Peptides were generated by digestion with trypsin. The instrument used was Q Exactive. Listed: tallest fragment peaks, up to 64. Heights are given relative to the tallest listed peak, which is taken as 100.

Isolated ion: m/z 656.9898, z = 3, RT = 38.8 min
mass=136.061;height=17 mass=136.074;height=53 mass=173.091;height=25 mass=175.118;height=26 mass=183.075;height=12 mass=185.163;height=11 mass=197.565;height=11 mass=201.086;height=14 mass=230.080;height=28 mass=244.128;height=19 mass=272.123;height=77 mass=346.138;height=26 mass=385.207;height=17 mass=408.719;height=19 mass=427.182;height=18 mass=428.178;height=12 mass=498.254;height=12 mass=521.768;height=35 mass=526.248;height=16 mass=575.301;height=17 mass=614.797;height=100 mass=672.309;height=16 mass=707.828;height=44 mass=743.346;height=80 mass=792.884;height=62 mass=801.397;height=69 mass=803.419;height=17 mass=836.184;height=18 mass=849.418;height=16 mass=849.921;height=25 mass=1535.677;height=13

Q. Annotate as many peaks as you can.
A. 175.118 [y1 +R] | 408.719 [y7++] | 521.768 [y9++ +PE] | 614.797 [y11++ +GE] | 672.309 [y12++ +D] | 707.828 [y13++ +A] | 743.346 [y14++ +A] | 792.884 [y15++ +V] | 849.418 [y16++ +L] | 272.123 [b3 +DGV] | 385.207 [b4 +L] | 244.128 [a3] | 173.091 [int(AT)] | 849.921 [y16++ M+1]

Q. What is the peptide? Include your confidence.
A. DGVLVAADGEPESRPATER
Estimated probability: 99%
Next best: -

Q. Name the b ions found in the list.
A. b3 and b4.

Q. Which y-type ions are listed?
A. y1, y7, y9, y11, y12, y13, y14, y15 and y16.